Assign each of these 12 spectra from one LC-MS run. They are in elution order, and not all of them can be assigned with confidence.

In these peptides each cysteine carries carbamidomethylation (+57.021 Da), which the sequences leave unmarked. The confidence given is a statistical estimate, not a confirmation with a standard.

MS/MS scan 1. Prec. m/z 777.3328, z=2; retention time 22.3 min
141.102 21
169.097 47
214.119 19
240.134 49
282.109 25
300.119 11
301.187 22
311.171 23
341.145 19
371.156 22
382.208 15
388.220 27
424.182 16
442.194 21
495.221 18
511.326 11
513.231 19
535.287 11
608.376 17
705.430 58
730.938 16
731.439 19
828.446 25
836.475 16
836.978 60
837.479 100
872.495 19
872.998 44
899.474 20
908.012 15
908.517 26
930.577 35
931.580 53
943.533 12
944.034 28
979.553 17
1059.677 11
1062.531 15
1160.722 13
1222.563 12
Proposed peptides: none found

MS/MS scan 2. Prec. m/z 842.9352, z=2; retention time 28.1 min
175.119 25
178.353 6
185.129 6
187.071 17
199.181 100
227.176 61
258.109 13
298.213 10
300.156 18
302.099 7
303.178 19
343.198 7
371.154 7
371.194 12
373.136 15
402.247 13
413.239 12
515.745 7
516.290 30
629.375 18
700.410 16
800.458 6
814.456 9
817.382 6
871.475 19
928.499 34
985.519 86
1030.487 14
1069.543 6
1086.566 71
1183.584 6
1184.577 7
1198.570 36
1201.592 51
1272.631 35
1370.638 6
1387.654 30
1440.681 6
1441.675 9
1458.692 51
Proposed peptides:
1. IIADADTGGGNALNVQR (0.99)
Modifications: none | Precursor mass error: +1.1 ppm | Explained intensity: 90% | Backbone bonds with an ion: 15 of 16 | Cleavage: one end was not made by the enzyme
Fragment matches: y1 175.119, IA internal 185.129, AD internal 187.071, a2 199.181, b2 227.176, ADA internal 258.109, b3 298.213, IAD internal 300.156, DAD internal 302.099, y2 303.178, IADA internal 371.194, ADAD internal 373.136, y3 402.247, b4 413.239, y4 516.290, y5 629.375, y6 700.410, y7 814.456, y8 871.475, y9 928.499, y10 985.519, y11-NH3 1069.543, y11 1086.566, y12-H2O 1183.584, y12-NH3 1184.577, y12 1201.592, y13 1272.631, y14-NH3 1370.638, y14 1387.654, y15-H2O 1440.681, y15-NH3 1441.675, y15 1458.692

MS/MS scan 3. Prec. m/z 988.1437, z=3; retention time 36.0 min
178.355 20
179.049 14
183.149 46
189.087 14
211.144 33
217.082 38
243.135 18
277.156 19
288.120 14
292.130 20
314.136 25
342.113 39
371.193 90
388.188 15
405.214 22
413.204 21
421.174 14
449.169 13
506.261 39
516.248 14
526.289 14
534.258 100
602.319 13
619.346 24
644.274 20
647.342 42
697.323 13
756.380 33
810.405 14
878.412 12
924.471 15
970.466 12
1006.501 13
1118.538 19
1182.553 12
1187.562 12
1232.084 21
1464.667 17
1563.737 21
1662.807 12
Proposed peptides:
1. SEAPIVETNEEVVVEEAEKKDEETEK at M+2 (0.90)
Modifications: none | Explained intensity: 18% | Backbone bonds with an ion: 9 of 25 | Organism: Arabidopsis thaliana
Fragment matches: a2 189.087, b2 217.082, b3 288.120, y7 878.412, y8 1006.501, y20++ 1182.553, y21++ 1232.084, y12 1464.667, y13 1563.737, y14 1662.807

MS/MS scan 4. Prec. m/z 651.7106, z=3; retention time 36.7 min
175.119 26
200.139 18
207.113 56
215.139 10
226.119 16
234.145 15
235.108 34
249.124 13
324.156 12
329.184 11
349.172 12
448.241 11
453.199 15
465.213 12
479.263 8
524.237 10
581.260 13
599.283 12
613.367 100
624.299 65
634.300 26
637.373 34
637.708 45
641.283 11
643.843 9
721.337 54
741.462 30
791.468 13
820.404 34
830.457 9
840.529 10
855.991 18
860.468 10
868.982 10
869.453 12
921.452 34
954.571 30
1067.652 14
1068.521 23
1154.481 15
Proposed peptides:
1. [Carbamyl]-AKESAKDIINVKPLIDR (0.55)
2. AK[Carbamyl]ESAKDIINVKPLIDR (0.30)
3. none of these (0.15)
Fragment matches, taking the likeliest candidate: y1 175.119, b2-NH3 226.119, y5 613.367, y6 741.462, y14++ 791.468, y7 840.529, y15++ 855.991, y8 954.571, y9 1067.652

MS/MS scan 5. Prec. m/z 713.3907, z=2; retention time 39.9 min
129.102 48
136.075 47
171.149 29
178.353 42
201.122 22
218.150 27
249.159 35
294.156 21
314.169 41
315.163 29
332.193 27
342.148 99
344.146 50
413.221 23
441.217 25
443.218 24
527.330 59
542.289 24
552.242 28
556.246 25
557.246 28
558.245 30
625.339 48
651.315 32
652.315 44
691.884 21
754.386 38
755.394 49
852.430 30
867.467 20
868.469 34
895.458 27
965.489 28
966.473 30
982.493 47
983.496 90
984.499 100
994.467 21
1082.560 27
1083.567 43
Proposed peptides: unknown

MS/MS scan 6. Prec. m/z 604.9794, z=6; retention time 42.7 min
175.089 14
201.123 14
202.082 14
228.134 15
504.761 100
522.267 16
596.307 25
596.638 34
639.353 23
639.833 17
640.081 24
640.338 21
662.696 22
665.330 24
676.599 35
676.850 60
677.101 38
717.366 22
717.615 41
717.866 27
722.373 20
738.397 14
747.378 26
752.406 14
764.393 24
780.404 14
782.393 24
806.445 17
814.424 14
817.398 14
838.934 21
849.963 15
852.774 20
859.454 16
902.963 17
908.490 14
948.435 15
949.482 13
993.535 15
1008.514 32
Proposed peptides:
1. FVEKNPSAVSVQVGDYVQLAYSHHNESPLRPR at M+1 (0.55)
2. none of these (0.45)
Fragment matches: y11++ 665.330, y13++ 782.393, y14++ 838.934, y15++ 902.963

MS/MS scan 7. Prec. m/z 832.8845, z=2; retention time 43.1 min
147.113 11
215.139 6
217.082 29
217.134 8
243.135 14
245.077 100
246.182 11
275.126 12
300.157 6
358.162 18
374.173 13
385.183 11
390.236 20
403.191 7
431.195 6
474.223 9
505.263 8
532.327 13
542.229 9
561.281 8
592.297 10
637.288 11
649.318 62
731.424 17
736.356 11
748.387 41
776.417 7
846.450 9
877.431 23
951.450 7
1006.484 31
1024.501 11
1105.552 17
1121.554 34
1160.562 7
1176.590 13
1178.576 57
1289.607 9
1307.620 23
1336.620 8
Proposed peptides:
1. DEIEGPFEVGSDGSVK (0.99)
Modifications: none | Precursor mass error: -2.0 ppm | Explained intensity: 77% | Backbone bonds with an ion: 13 of 15 | Cleavage: one end was not made by the enzyme
Fragment matches: y1 147.113, EI-CO internal 215.139, a2 217.082, EI internal 243.135, b2 245.077, y2 246.182, IEG internal 300.157, b3 358.162, PFE internal 374.173, y4 390.236, EGPF internal 431.195, y5 505.263, y11++ 561.281, y6 592.297, y7 649.318, y8 748.387, y9 877.431, y10-H2O 1006.484, y10 1024.501, y11 1121.554, y12-H2O 1160.562, y12 1178.576, y13-H2O 1289.607, y13 1307.620

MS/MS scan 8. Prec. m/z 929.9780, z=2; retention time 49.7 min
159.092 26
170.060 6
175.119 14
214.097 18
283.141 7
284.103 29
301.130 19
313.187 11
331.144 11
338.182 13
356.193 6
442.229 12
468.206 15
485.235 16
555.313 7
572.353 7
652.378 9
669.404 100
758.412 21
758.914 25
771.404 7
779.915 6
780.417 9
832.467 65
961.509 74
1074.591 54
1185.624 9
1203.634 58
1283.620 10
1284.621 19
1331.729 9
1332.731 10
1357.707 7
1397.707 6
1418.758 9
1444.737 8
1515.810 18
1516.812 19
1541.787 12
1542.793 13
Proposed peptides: unassigned

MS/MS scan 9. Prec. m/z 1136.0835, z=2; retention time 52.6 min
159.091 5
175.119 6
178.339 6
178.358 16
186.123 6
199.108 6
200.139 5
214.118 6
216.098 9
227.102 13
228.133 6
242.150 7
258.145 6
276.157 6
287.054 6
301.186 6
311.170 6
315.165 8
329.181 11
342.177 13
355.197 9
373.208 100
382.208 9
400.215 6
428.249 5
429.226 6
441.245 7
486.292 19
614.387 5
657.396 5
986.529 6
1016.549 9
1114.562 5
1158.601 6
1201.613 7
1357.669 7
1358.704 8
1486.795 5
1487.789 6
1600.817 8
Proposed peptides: none found

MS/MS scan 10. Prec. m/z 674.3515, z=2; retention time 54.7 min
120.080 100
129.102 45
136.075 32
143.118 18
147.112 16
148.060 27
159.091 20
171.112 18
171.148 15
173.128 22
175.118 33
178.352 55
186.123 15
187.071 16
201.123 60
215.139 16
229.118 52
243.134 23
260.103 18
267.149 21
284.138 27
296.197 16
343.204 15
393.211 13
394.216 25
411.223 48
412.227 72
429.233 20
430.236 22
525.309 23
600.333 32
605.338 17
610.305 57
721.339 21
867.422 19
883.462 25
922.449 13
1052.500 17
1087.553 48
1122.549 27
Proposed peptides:
1. KVSGEVPWFGIE (0.80)
2. none of these (0.20)
Fragment matches: immonium F 120.080, y1 148.060, immonium W 159.091, y2-H2O 243.134, b6 600.333, b8 883.462, b10 1087.553

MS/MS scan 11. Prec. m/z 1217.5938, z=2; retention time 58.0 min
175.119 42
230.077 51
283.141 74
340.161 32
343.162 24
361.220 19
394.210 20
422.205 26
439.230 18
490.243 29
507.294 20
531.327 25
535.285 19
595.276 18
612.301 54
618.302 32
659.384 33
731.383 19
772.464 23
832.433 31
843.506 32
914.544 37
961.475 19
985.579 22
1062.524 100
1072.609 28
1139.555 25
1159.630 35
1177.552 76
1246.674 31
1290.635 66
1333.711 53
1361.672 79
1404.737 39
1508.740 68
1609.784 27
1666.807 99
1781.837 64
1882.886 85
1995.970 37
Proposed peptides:
1. VGPGQLTDGTFALDTETLQWER (0.99)
Modifications: none | Precursor mass error: -3.4 ppm | Explained intensity: 69% | Backbone bonds with an ion: 17 of 21 | Cleavage: one end was not made by the enzyme
Fragment matches: y1 175.119, PGQ internal 283.141, GPGQ internal 340.161, b5-NH3 422.205, b5 439.230, y3 490.243, b6-NH3 535.285, PGQLTD internal 612.301, y4 618.302, y5 731.383, y6 832.433, y7 961.475, y8 1062.524, y20++ 1139.555, y9 1177.552, y10 1290.635, y11 1361.672, y12 1508.740, y13 1609.784, y14 1666.807, y15 1781.837, y16 1882.886, y17 1995.970

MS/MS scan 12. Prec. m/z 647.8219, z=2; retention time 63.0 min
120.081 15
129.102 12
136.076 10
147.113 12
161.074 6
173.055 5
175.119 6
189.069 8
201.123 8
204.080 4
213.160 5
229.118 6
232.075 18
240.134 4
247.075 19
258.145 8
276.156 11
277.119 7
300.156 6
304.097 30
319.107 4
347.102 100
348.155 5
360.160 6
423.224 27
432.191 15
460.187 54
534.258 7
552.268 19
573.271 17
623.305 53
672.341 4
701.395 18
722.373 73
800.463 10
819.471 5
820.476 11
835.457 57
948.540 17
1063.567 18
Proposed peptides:
1. [Carbamyl]-GMDLLVAEFEK (0.90)
Modifications: carbamylation on the N-terminus | Precursor mass error: +1.4 ppm | Explained intensity: 85% | Backbone bonds with an ion: 9 of 10
Fragment matches: immonium F 120.081, y1-H2O 129.102, y1 147.113, DL-CO internal 201.123, a2 204.080, LV internal 213.160, DL internal 229.118, b2 232.075, MD internal 247.075, y2-H2O 258.145, y2 276.156, EF internal 277.119, VAE internal 300.156, a3 319.107, b3 347.102, AEF internal 348.155, MDL internal 360.160, y3 423.224, a4 432.191, b4 460.187, y4-H2O 534.258, y4 552.268, b5 573.271, y5 623.305, b6 672.341, y6 722.373, y7 835.457, y8 948.540, y9 1063.567

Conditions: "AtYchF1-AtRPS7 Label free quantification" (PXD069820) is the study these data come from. This one is from Arabidopsis thaliana. Experimental condition: material: whole seedlings; time: 11 days old. Cleaved with trypsin. Tandem mass spectra were obtained on Orbitrap Fusion Lumos by means of HCD fragmentation.